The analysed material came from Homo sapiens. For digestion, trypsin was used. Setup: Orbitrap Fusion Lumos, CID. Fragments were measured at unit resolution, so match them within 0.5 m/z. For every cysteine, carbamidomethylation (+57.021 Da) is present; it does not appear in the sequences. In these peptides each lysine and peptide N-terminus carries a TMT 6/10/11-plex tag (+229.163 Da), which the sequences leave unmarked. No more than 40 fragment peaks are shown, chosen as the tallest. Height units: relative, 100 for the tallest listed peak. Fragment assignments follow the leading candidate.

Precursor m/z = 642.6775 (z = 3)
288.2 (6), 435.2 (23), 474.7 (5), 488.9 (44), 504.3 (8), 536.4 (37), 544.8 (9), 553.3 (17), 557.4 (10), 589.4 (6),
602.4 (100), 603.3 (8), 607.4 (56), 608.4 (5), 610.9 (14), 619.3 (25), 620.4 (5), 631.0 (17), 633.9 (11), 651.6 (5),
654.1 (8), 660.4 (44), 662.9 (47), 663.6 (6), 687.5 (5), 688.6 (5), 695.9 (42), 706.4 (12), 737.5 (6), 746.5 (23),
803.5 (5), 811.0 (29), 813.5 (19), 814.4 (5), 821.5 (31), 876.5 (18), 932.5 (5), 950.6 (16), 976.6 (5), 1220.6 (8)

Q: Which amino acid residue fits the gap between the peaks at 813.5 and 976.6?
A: With a residue mass of 163.1, tyrosine (Y) matches the gap of 163.1.

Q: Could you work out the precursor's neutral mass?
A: 1925.011 Da, i.e. (m/z − 1.00728) × 3.

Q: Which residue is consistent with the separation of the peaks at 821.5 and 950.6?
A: The match is glutamate (E): gap 129.1, residue mass 129.0.

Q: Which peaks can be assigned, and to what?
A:
288.2,y2 +LR
435.2,y3 +F
536.4,y4 +T
607.4,y5 +A
706.4,y6 +V
821.5,y7 +D
950.6,y8 +E
557.4,y9++ +Y
662.9,y11++ +PN
602.4,b4
813.5,b6 +PN
976.6,b7 +Y
488.9,b7++
553.3,b8++ +E
1220.6,b9 +D
610.9,b9++
660.4,b10++ +V
695.9,b11++ +A
746.5,b12++ +T
876.5,b14++ +FL
589.4,y5-H2O
803.5,y7-H2O
932.5,y8-H2O
654.1,y11-H2O++
651.6,b10-H2O++
737.5,b12-H2O++
811.0,b13-H2O++
603.3,b4 13C
608.4,y5 13C
814.4,b6 13C

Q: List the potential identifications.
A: SATLPNYEDVATFLR (confidence 0.99)

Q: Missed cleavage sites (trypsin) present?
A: No.

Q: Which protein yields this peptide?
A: U5 small nuclear ribonucleoprotein 200 kDa helicase (SNRNP200, O75643), residues 652 to 666.

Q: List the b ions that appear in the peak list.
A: b4, b6, b7, b8, b9, b10, b11, b12 and b14.